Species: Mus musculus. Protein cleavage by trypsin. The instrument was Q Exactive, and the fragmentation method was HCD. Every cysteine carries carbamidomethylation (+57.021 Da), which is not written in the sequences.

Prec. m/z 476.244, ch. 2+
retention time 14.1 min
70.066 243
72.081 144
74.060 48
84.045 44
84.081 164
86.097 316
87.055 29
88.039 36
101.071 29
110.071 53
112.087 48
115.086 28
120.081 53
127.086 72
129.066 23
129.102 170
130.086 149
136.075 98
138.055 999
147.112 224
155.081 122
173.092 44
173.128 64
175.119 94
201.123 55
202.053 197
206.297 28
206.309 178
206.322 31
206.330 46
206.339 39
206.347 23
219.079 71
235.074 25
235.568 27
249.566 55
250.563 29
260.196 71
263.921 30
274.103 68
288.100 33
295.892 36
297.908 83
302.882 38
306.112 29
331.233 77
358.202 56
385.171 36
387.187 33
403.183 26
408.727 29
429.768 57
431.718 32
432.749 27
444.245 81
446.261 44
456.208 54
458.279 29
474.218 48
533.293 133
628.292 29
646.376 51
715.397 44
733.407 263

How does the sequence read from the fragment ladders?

A neutral mass of 950.473 Da follows from the precursor at m/z 476.244 with charge 2+.

y series | from C-terminus | start H2O + H+ (19.018):
y1 147.112: +128.094 = K
y2 260.196: +113.084 = L/I
y3 331.233: +71.037 = A
y4 446.261: +115.028 = D
y5 533.293: +87.032 = S
y6 646.376: +113.083 = L/I
y7 733.407: +87.031 = S
Spacing between the final y ion and MH+: 218.07 = a mass that would fit A + M(+15.99), or M + S

b series, reading in from the N-terminus, initial value a proton (1.007):
b2 219.079: +218.072 = a mass that would fit A + M(+15.99), or M + S
b3 306.112: +87.033 = S

Partial sequence: [218.072 Da]SLSDALK. Mass does not tell L from I, so L stands for either.

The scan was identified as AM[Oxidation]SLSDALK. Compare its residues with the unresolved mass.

- AM[Oxidation]: calculated 218.073, observed 218.072
Calculated mass 950.474 Da; observed 950.473 Da.

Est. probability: 0.99
Marked peaks: {"86.097": "imm(L/I)", "733.407": "y7", "147.112": "y1", "129.102": "y1-H2O", "84.081": "imm(K-NH3)", "130.086": "y1-NH3", "533.293": "y5", "155.081": "b2-CH4SO", "444.245": "precursor-CH4SO++", "331.233": "y3", "219.079": "b2", "260.196": "y2", "274.103": "internal-SDA", "358.202": "y7-H2O++", "646.376": "y6", "446.261": "y4", "715.397": "y7-H2O", "88.039": "imm(D)", "288.100": "b3-H2O", "387.187": "internal-LSDA", "431.718": "y8-H2O++", "628.292": "b7-CH4SO", "306.112": "b3", "403.183": "internal-SLSD"}